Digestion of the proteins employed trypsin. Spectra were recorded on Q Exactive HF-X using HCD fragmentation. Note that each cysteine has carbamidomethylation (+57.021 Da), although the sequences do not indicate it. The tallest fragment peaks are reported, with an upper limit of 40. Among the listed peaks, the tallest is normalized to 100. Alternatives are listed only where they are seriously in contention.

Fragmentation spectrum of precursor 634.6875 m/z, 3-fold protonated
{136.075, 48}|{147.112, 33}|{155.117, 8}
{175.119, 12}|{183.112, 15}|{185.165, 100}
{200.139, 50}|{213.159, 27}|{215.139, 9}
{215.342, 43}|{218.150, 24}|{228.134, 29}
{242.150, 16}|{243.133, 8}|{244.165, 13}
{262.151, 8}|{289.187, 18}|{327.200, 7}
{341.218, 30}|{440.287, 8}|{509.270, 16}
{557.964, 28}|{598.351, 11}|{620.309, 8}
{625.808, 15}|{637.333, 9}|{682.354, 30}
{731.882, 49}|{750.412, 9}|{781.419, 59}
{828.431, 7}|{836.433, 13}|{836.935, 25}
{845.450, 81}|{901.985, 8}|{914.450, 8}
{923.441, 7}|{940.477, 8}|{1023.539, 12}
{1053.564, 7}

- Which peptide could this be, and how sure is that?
  VIQVVINRDDIQGYAAK
Estimated confidence: almost certain, 99%

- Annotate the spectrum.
  y(1) +K: 147.112
y(2) +A: 218.150
y(3) +A: 289.187
y(5) +GY: 509.270
y(6) +Q: 637.333
y(7) +I: 750.412
y(11)^2: 625.808
y(12)^2 +I: 682.354
y(13)^2 +V: 731.882
y(14)^2 +V: 781.419
y(15)^2 +Q: 845.450
y(16)^2 +I: 901.985
b(2) +VI: 213.159
b(3) +Q: 341.218
b(4) +V: 440.287
y(2)-H2O: 200.139
y(6)-NH3: 620.309
y(15)-H2O^2: 836.433
y(15)-NH3^2: 836.935
a(2): 185.165
int QV: 228.134
int IQ: 242.150
int QVV: 327.200
imm(Y): 136.075

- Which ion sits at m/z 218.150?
  At m/z 218.150 the ion is y(2), which denotes the last 2 residues (AK), charge 1+.